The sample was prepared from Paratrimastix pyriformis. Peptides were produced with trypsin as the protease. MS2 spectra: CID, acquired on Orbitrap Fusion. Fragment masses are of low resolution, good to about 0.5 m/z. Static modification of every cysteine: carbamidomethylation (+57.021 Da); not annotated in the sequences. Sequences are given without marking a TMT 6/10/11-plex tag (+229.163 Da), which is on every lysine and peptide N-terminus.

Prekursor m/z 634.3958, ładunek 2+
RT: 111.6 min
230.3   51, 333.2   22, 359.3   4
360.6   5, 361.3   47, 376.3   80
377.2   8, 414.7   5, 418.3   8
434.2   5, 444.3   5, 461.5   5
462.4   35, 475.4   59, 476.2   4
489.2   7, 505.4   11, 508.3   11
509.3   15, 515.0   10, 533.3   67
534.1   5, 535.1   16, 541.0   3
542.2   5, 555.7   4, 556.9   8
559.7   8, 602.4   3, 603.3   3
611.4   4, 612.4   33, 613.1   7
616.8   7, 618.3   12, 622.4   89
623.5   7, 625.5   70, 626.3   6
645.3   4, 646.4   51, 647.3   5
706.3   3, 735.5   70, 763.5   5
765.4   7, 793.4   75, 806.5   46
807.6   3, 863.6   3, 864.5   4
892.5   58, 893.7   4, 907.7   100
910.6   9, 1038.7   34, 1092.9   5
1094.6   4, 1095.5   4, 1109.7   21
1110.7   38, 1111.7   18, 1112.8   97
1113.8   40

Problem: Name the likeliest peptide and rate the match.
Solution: MTALFVK
ID confidence: 99%

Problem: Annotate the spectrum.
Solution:
m/z 907.7: y6
m/z 622.4: y3
m/z 376.3: y1
m/z 793.4: b5
m/z 735.5: y4
m/z 625.5: precursor-H2O++
m/z 533.3: b3
m/z 475.4: y2
m/z 892.5: b6
m/z 646.4: b4
m/z 361.3: b1
m/z 806.5: y5
m/z 462.4: b2
m/z 333.2: a1
m/z 618.3: a4
m/z 505.4: a3
m/z 377.2: y1 13C
m/z 623.5: y3 13C
m/z 765.4: a5
m/z 647.3: b4 13C
m/z 444.3: b2-H2O
m/z 534.1: b3 13C
m/z 434.2: a2
m/z 893.7: b6 13C
m/z 864.5: a6
m/z 359.3: y1-NH3
m/z 476.2: y2 13C
m/z 807.6: y5 13C